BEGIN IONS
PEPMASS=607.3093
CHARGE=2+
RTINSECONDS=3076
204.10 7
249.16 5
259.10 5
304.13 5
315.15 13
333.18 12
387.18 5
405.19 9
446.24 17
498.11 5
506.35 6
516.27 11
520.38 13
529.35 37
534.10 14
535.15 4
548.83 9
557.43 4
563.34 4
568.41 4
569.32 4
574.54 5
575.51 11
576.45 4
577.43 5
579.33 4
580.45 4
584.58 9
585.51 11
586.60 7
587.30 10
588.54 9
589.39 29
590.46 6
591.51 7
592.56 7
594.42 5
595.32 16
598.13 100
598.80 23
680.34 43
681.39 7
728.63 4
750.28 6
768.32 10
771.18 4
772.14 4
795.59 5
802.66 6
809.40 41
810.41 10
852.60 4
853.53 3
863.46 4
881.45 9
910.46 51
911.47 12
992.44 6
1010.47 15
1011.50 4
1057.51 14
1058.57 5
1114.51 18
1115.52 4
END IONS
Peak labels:
204.10 → y2
333.18 → y3
446.24 → y4
680.34 → y6
809.40 → y7
910.46 → y8
1057.51 → y9
529.35 → y9^2
1114.51 → y10
304.13 → b3
405.19 → b4
534.10 → b5
768.32 → b7
881.45 → b8
1010.47 → b9
315.15 → y3-H2O
520.38 → y9-H2O^2
548.83 → y10-H2O^2
387.18 → b4-H2O
516.27 → b5-H2O
587.30 → b6-H2O
750.28 → b7-H2O
863.46 → b8-H2O
992.44 → b9-H2O
598.13 → p-H2O^2
535.15 → b5 iso1
681.39 → y6 iso1
810.41 → y7 iso1
911.47 → y8 iso1
1011.50 → b9 iso1
1058.57 → y9 iso1
1115.52 → y10 iso1
Top hit: VGFTEAYLEGK
Posterior probability: 99%
Mods: none; Elemental formula: C56H84N12O18; Intensity explained: 70%; Backbone bonds with an ion: 8 of 10; From protein: Class III stress response-related ATPase, AAA+ superfamily (clpC, Q18CA9); Residues: 53-63; Neutral mass: 1212.604 Da

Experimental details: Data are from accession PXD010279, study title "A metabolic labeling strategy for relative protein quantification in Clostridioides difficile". Biological source: Clostridioides difficile 630. Recorded for this sample: strain: 630Δerm; material: cells; extract: cytosolic protein fraction; medium: brain heart infusion (BHI) complex medium; time: early stationary phase; internal standard: 15N-labelled cells grown on 15N-CDCM. Digestion was done with trypsin. Acquired on LTQ Orbitrap Velos with CID. Fragment m/z values are accurate only to about 0.5.